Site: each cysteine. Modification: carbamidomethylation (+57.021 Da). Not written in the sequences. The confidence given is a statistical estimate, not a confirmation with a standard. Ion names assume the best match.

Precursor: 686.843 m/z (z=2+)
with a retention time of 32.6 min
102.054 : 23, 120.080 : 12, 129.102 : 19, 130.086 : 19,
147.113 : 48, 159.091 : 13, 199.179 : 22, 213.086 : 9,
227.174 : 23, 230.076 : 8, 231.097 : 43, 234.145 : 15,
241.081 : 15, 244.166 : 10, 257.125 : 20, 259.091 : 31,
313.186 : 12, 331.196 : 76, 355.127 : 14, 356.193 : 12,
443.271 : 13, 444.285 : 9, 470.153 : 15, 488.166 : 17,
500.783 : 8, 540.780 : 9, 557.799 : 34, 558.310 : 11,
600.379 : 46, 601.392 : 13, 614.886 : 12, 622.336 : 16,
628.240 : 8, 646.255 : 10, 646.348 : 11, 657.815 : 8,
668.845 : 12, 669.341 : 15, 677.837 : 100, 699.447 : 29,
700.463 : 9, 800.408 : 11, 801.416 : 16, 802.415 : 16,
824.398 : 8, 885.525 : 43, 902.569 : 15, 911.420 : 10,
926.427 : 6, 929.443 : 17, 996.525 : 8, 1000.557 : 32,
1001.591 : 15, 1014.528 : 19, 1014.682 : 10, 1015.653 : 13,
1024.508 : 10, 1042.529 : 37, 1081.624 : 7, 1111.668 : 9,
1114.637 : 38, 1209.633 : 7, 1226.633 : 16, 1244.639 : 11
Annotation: 677.84 [prec-H2O++], 331.20 [y3+], 147.11 [y1+], 600.38 [y5+], 885.53 [y7+], 231.10 [a2+], 557.80 [y9++], 1000.56 [y8+], 259.09 [b2+], 699.45 [y6+], 102.05 [a1+], 129.10 [y1-H2O+], 130.09 [y1-NH3+], 488.17 [b4+], 622.34 [y10++], 1226.63 [y10-NH3+], 234.15 [y2+], 241.08 [b2-H2O+], 470.15 [b4-H2O+], 355.13 [b3-H2O+], 159.09 [imm W], 443.27 [y7++], 313.19 [y3-H2O+], 444.29 [y4+], 230.08 [ND internal], 500.78 [y8++]
Candidate: EENDWVRLPSK
How sure: 99%
Elemental formula: C60H93N17O20 | Calculated mass: 1371.6783 Da | Intensity explained: 58% | Bond coverage: 10 of 10 | Protein match: Protein canopy homolog 3 (CNPY3, Q9BT09) | Species: Homo sapiens

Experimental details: This one is from Homo sapiens. The fragments were produced by HCD.